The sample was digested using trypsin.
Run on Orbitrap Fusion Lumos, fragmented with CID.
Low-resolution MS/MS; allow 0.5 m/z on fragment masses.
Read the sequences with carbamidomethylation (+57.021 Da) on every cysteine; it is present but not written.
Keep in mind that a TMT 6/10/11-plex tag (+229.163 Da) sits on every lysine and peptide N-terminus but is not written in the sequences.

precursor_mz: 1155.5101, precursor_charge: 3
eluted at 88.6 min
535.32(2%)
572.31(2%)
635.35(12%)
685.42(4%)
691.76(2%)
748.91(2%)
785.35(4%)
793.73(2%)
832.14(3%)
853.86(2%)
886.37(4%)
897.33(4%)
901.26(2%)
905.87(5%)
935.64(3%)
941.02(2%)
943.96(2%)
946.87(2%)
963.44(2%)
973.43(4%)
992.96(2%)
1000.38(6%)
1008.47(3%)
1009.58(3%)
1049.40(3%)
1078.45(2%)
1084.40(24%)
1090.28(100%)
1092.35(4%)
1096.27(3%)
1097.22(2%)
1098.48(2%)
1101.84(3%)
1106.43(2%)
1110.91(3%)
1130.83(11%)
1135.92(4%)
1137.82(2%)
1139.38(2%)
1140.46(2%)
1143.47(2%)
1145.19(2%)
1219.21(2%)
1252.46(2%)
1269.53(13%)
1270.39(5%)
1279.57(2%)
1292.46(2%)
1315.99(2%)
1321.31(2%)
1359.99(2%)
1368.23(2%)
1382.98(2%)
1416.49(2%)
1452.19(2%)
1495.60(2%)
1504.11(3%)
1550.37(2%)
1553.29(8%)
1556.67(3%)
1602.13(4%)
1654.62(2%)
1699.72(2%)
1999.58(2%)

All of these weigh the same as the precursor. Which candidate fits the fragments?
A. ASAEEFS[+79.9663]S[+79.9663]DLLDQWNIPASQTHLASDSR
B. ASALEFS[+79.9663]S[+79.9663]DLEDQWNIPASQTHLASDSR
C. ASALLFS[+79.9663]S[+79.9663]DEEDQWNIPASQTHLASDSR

Final answer: C, ASALLFS[+79.9663]S[+79.9663]DEEDQWNIPASQTHLASDSR.

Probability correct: 0.98
Fragment matches:
  572.31 b4
  635.35 y12++
  685.42 b5
  691.76 y13++
  785.35 y7
  886.37 y8
  905.87 y16++
  1049.40 b16-H3PO4++
  1084.40 y10-NH3
  1092.35 y19++
  1269.53 y12
  1270.39 y12 isotope
  1452.19 b24-H3PO4++
  1504.11 y25++
  1553.29 b26-H3PO4++
  1556.67 b12-H3PO4
  1602.13 b26++
  1654.62 b12